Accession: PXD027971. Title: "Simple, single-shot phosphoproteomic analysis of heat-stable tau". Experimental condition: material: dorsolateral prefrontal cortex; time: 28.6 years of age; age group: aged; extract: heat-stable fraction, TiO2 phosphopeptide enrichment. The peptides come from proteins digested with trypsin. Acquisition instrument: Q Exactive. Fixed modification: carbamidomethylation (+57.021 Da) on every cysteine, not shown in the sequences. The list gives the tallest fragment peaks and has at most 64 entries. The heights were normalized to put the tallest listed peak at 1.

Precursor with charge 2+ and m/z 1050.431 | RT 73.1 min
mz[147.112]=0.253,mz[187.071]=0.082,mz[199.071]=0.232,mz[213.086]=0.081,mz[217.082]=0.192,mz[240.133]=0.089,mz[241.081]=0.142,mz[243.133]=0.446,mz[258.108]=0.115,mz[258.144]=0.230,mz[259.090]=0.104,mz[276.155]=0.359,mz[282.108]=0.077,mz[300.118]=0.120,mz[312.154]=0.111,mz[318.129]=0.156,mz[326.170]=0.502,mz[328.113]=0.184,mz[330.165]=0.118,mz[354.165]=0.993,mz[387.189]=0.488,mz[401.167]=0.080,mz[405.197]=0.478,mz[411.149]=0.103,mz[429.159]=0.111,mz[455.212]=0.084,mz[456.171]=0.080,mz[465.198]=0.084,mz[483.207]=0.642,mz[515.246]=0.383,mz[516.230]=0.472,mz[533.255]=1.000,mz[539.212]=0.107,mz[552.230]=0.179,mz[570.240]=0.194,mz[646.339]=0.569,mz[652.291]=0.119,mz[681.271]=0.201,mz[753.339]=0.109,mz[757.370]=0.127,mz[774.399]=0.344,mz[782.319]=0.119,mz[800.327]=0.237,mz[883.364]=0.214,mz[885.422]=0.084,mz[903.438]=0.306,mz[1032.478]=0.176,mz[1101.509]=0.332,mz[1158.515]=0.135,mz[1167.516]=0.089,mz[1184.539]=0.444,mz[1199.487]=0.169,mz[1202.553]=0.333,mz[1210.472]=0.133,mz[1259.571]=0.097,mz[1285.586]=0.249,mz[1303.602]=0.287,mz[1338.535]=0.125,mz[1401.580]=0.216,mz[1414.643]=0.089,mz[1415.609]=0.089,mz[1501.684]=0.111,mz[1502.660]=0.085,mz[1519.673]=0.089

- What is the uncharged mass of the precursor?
  A neutral mass of 2098.847 Da follows from (m/z − 1.00728) × 2.

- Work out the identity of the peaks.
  {"147.112": "y1", "199.071": "int(ES-H2O)", "213.086": "a2", "217.082": "int(ES)", "241.081": "b2", "243.133": "int(EI)", "258.108": "int(EQ)", "258.144": "y2-H2O", "259.090": "int(EE)", "276.155": "y2", "300.118": "int(SET-H2O)", "312.154": "int(IES-H2O)", "318.129": "int(SET)", "326.170": "a3", "330.165": "int(IES)", "354.165": "b3", "387.189": "y3-H2O", "405.197": "y3", "455.212": "a4", "465.198": "b4-H2O", "483.207": "b4", "515.246": "y4-H2O", "516.230": "y4-NH3", "533.255": "y4", "552.230": "b5-H2O", "570.240": "b5", "646.339": "y5", "681.271": "b6-H2O", "757.370": "y6-NH3", "774.399": "y6", "782.319": "b7-H2O", "800.327": "b7", "883.364": "b8-H2O", "885.422": "y7-H2O", "903.438": "y7", "1032.478": "y8", "1101.509": "y9-H3PO4", "1199.487": "y9", "1202.553": "y10-H3PO4", "1303.602": "y11-H3PO4", "1401.580": "y11", "1519.673": "y13-H3PO4"}

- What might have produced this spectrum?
  * [Gln->pyro-Glu]-QEIESETTS[Phospho]EEQIQEEK - 95%

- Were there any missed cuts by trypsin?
  None present.

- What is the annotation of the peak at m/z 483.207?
  m/z 483.207 is labelled b4, which refers to the first 4 residues (QEIE), charge 1+.

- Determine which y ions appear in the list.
  y1, y2, y3, y4, y5, y6, y7, y8, y9 and y11.